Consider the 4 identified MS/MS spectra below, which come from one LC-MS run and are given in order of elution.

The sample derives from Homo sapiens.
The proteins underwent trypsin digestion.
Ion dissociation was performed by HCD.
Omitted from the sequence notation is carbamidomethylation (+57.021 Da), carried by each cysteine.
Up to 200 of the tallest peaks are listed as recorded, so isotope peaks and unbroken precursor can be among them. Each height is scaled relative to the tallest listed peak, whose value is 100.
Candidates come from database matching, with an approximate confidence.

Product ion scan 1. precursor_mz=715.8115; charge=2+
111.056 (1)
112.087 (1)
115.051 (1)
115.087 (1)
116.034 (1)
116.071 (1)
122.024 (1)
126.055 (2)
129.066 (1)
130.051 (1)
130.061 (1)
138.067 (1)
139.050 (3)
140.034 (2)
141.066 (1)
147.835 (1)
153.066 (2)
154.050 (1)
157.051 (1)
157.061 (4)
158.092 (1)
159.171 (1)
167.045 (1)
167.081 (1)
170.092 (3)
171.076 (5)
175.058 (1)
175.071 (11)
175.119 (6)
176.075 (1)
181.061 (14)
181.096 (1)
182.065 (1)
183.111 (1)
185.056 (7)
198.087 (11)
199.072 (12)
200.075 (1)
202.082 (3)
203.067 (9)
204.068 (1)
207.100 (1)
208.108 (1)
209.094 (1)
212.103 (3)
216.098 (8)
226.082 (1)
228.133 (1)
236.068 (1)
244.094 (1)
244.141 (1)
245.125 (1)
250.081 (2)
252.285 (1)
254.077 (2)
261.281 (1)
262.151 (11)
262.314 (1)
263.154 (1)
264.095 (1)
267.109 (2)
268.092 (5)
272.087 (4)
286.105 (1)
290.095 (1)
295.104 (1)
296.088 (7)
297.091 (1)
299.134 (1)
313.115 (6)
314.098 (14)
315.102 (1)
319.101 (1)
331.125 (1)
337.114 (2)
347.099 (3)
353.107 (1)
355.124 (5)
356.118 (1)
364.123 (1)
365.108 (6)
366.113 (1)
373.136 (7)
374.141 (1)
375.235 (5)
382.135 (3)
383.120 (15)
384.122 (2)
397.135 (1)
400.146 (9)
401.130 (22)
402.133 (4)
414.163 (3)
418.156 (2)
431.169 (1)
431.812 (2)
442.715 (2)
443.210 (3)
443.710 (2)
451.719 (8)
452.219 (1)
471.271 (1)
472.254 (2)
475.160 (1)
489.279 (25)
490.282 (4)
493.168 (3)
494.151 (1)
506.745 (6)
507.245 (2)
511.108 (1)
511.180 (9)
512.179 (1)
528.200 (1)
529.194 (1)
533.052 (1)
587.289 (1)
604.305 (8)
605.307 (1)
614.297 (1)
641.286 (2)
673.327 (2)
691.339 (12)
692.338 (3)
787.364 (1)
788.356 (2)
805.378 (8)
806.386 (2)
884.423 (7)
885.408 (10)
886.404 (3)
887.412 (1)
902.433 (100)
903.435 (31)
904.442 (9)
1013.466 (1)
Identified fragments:
* 112.087 = immonium R-NH3
* 158.092 = y1-NH3
* 171.076 = a2
* 175.071 = int. SD-CO
* 175.119 = y1
* 176.075 = int. SD-CO isotope
* 181.061 = b2-H2O
* 182.065 = b2-H2O isotope
* 185.056 = int. SD-H2O
* 198.087 = int. SQ-H2O
* 199.072 = b2
* 200.075 = b2 isotope
* 202.082 = int. NS
* 203.067 = int. SD
* 204.068 = int. SD isotope
* 212.103 = int. PN
* 216.098 = int. SQ
* 228.133 = int. NL
* 244.141 = y2-H2O
* 245.125 = y2-NH3
* 262.151 = y2
* 263.154 = y2 isotope
* 286.105 = a3
* 296.088 = b3-H2O
* 297.091 = b3-H2O isotope
* 299.134 = int. PNS
* 313.115 = int. DSQ-H2O
* 314.098 = b3
* 315.102 = b3 isotope
* 331.125 = int. DSQ
* 373.136 = a4
* 374.141 = a4 isotope
* 375.235 = y3
* 383.120 = b4-H2O
* 384.122 = b4-H2O isotope
* 401.130 = b4
* 402.133 = b4 isotope
* 414.163 = int. PNSD
* 418.156 = int. SDSQ
* 442.715 = y8-H2O++
* 443.210 = y8-NH3++
* 443.710 = y8-NH3++ isotope
* 451.719 = y8++
* 452.219 = y8++ isotope
* 471.271 = y4-H2O
* 472.254 = y4-NH3
* 489.279 = y4
* 490.282 = y4 isotope
* 506.745 = y9-H2O++
* 507.245 = y9-H2O++ isotope
* 511.180 = b5-H2O
* 512.179 = b5-H2O isotope
* 529.194 = b5
* 604.305 = y5
* 605.307 = y5 isotope
* 641.286 = int. PNSDNL
* 673.327 = y6-H2O
* 691.339 = y6
* 692.338 = y6 isotope
* 787.364 = y7-H2O
* 788.356 = y7-NH3
* 805.378 = y7
* 806.386 = y7 isotope
* 884.423 = y8-H2O
* 885.408 = y8-NH3
* 886.404 = y8-NH3 isotope
* 887.412 = y8-NH3 2nd isotope
* 902.433 = y8
* 903.435 = y8 isotope
* 904.442 = y8 2nd isotope
* 1013.466 = y9-NH3
Matches:
  [Gln->pyro-Glu]-QSDSQPNSDNLSR, 0.99

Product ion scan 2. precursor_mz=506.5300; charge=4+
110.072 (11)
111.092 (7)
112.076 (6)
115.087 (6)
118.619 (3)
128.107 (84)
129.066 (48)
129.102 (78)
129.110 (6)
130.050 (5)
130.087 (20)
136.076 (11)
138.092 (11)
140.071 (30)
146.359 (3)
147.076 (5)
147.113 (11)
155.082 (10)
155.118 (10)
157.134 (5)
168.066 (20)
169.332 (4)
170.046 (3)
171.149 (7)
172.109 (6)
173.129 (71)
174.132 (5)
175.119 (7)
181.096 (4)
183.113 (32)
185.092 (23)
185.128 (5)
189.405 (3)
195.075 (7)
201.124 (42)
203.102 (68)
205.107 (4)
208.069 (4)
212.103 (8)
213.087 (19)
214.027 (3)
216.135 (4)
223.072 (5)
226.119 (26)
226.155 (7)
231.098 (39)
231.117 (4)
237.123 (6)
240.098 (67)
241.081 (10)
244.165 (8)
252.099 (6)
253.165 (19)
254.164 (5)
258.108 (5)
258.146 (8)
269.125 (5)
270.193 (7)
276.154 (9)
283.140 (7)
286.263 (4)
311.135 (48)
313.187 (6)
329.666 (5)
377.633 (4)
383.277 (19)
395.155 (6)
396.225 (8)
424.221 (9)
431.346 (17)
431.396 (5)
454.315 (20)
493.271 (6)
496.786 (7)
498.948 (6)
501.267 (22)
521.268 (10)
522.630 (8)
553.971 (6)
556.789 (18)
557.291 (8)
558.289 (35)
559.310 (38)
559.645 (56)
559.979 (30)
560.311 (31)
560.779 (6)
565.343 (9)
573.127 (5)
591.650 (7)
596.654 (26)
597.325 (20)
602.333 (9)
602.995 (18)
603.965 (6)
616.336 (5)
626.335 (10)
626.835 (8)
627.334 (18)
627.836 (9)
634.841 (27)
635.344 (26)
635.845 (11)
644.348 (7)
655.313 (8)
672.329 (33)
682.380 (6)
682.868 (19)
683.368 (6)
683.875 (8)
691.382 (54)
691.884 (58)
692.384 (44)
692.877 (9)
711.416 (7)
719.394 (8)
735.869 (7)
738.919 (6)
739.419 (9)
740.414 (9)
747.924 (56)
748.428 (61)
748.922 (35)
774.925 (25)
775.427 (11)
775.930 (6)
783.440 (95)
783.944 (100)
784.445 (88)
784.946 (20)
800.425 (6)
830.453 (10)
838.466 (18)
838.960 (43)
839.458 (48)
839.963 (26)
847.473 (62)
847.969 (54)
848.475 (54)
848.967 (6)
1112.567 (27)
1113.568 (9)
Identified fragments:
* 129.102 = y1-H2O
* 130.087 = y1-NH3
* 147.113 = y1
* 173.129 = a2
* 174.132 = a2 isotope
* 183.113 = b2-H2O
* 201.124 = b2
* 258.146 = y2-H2O
* 269.125 = int. NGP
* 276.154 = y2
* 283.140 = int. GPQ
* 313.187 = int. QAL
* 383.277 = int. LLR
* 454.315 = int. ALLR
* 498.948 = y13+++
* 501.267 = y4
* 522.630 = y14+++
* 556.789 = y10++
* 557.291 = y10++ isotope
* 558.289 = y5
* 626.335 = b17+++
* 634.841 = y11++
* 635.344 = y11++ isotope
* 635.845 = y11++ 2nd isotope
* 672.329 = y6
* 682.380 = y12-H2O++
* 682.868 = y12-NH3++
* 683.368 = y12-NH3++ isotope
* 683.875 = y12-NH3++ 2nd isotope
* 691.382 = y12++
* 691.884 = y12++ isotope
* 692.384 = y12++ 2nd isotope
* 738.919 = y13-H2O++
* 739.419 = y13-H2O++ isotope
* 747.924 = y13++
* 748.428 = y13++ isotope
* 774.925 = y14-NH3++
* 775.427 = y14-NH3++ isotope
* 775.930 = y14-NH3++ 2nd isotope
* 783.440 = y14++
* 783.944 = y14++ isotope
* 784.445 = y14++ 2nd isotope
* 784.946 = y14++ 3rd isotope
* 800.425 = y7
* 838.466 = y15-H2O++
* 838.960 = y15-NH3++
* 839.458 = y15-NH3++ isotope
* 839.963 = y15-NH3++ 2nd isotope
* 847.473 = y15++
* 847.969 = y15++ isotope
* 848.475 = y15++ 2nd isotope
* 1112.567 = y10
* 1113.568 = y10 isotope
Matches:
  VTEQALLRPQSKNGPQEK, 0.99

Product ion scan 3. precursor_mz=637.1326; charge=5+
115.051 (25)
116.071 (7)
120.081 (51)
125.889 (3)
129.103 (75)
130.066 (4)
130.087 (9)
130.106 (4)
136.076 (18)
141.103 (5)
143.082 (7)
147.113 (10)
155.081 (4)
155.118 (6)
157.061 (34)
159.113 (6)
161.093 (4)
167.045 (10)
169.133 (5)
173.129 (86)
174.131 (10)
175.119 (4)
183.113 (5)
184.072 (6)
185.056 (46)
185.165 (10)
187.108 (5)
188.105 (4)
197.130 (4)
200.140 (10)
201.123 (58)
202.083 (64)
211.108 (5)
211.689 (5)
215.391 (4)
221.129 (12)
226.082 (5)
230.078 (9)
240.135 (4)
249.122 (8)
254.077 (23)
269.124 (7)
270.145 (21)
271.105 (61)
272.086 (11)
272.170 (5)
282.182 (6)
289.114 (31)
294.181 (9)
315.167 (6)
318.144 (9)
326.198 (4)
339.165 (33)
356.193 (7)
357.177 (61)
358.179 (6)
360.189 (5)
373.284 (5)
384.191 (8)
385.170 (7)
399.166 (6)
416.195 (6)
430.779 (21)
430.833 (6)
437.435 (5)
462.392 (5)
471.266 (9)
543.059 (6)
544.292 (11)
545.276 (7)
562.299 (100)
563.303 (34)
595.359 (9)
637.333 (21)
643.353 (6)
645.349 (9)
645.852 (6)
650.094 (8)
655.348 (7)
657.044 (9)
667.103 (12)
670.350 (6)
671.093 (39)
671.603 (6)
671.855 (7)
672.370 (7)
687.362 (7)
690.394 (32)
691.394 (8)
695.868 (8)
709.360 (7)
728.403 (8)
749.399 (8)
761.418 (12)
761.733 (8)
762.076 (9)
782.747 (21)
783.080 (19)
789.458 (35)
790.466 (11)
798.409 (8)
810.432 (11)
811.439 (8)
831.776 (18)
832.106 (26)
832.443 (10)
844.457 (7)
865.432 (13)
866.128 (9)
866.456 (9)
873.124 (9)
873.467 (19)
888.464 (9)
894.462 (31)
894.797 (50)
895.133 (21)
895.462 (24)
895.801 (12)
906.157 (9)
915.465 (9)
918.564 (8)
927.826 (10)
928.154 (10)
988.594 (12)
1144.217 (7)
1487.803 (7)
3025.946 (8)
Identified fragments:
* 120.081 = immonium F
* 129.103 = y1-H2O
* 130.087 = y1-NH3
* 130.106 = y1-H2O isotope
* 136.076 = immonium Y
* 147.113 = y1
* 184.072 = b2-H2O
* 185.056 = b2-NH3
* 202.083 = b2
* 269.124 = int. PGN
* 271.105 = b3-H2O
* 272.086 = b3-NH3
* 289.114 = b3
* 294.181 = y2
* 315.167 = int. NSL
* 384.191 = b4-H2O
* 385.170 = b4-NH3
* 416.195 = int. PGNF
* 471.266 = int. EKRG
* 545.276 = y5-NH3
* 562.299 = y5
* 563.303 = y5 isotope
* 657.044 = y17+++
* 690.394 = y6
* 691.394 = y6 isotope
* 782.747 = y20+++
* 783.080 = y20+++ isotope
* 789.458 = y7
* 790.466 = y7 isotope
* 831.776 = y21+++
* 832.106 = y21+++ isotope
* 832.443 = y21+++ 2nd isotope
* 894.462 = y23+++
* 894.797 = y23+++ isotope
* 895.133 = y23+++ 2nd isotope
* 895.462 = y23+++ 3rd isotope
* 988.594 = y9
Matches:
  SNSLVSTFTM[Oxidation]EKRGFYESLAKVKPGNFK, 0.90

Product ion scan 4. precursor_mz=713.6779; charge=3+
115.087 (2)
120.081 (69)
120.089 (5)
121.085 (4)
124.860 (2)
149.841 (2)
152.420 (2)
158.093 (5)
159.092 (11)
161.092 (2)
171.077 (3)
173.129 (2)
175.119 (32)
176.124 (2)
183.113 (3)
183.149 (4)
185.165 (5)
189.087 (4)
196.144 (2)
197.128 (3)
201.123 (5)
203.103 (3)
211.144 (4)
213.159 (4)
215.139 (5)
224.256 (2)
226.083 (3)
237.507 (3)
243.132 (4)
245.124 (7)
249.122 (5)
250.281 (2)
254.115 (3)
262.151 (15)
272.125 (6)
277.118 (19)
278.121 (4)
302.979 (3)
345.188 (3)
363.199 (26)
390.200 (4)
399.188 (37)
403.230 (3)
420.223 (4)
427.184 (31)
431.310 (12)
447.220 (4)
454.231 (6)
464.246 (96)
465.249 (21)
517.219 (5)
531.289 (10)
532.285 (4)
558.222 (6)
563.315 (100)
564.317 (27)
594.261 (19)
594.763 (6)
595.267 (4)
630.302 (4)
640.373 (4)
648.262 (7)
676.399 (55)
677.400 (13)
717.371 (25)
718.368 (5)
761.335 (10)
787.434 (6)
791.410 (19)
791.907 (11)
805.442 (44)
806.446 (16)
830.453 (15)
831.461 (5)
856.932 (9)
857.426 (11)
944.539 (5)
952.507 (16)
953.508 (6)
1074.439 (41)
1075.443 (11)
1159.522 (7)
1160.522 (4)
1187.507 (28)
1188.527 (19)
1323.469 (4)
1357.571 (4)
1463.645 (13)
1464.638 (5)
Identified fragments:
* 120.081 = immonium F
* 121.085 = immonium F isotope
* 158.093 = y1-NH3
* 161.092 = int. TS-CO
* 171.077 = a2
* 173.129 = int. VT-CO
* 175.119 = y1
* 176.124 = y1 isotope
* 183.113 = int. VT-H2O
* 185.165 = int. IV-CO
* 189.087 = int. TS
* 201.123 = int. VT
* 203.103 = int. TT
* 213.159 = int. IV
* 215.139 = int. EI-CO
* 243.132 = int. EI
* 245.124 = y2-NH3
* 249.122 = int. FE-CO
* 262.151 = y2
* 277.118 = int. FE
* 278.121 = int. FE isotope
* 345.188 = y3-H2O
* 363.199 = y3
* 390.200 = int. LFE
* 399.188 = a4
* 403.230 = y7++
* 427.184 = b4
* 447.220 = y4-NH3
* 464.246 = y4
* 465.249 = y4 isotope
* 517.219 = int. MRDN
* 558.222 = b5
* 563.315 = y5
* 564.317 = y5 isotope
* 594.261 = b10++
* 594.763 = b10++ isotope
* 595.267 = b10++ 2nd isotope
* 676.399 = y6
* 677.400 = y6 isotope
* 717.371 = y12-NH3++
* 787.434 = y7-H2O
* 791.410 = y13++
* 791.907 = y13++ isotope
* 805.442 = y7
* 806.446 = y7 isotope
* 856.932 = y14++
* 857.426 = y14++ isotope
* 952.507 = y8
* 953.508 = y8 isotope
* 1074.439 = b9
* 1075.443 = b9 isotope
* 1159.522 = a10
* 1160.522 = a10 isotope
* 1187.507 = b10
* 1463.645 = b12
* 1464.638 = b12 isotope
Matches:
  [Gln->pyro-Glu]-QSDIMMRDNLFEIVTTSR, 0.99